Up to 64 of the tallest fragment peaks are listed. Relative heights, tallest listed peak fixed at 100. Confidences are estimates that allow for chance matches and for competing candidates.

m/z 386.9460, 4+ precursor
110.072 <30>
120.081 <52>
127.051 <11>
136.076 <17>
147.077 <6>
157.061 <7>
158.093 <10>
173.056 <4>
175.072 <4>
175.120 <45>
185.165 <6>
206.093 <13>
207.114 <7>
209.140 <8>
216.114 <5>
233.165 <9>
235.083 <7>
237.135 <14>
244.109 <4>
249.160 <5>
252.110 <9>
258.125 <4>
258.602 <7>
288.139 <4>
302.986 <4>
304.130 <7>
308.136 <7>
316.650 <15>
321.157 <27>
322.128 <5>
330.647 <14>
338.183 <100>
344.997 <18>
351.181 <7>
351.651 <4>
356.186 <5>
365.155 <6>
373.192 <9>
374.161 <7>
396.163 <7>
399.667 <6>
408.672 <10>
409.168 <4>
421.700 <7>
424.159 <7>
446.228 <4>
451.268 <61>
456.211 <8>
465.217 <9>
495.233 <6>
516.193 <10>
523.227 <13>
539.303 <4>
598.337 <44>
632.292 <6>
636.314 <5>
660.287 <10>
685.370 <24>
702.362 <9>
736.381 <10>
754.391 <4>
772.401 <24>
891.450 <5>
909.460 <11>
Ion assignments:
175.12,y(1) +R
338.18,y(2) +Y
451.27,y(3) +I
598.34,y(4) +F
685.37,y(5) +S
772.40,y(6) +S
909.46,y(7) +H
636.31,b(6)
158.09,y(1)-NH3
321.16,y(2)-NH3
754.39,y(6)-H2O
891.45,y(7)-H2O
446.23,y(7)-H2O 2+
421.70,b(8)-H2O 2+
465.22,b(9)-H2O 2+
147.08,int. SS-CO
157.06,int. SS-H2O
173.06,int. GD
175.07,int. SS
209.14,int. HV-CO
237.14,int. HV
252.11,int. NH
351.18,int. NHV
424.16,int. GDNH
110.07,imm(H)
120.08,imm(F)
136.08,imm(Y)
Leading candidate: LGDNHVHSSFIYR
Probability correct: 0.99
Modifications: none
Chemical formula: C69H101N21O20
Share of listed intensity explained: 66%
Backbone bonds with an ion: 7 of 12
Measured neutral mass: 1543.755 Da
Residues whose order the peaks leave open: L1-V6

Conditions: The sample is from Homo sapiens. The fragments were produced by HCD.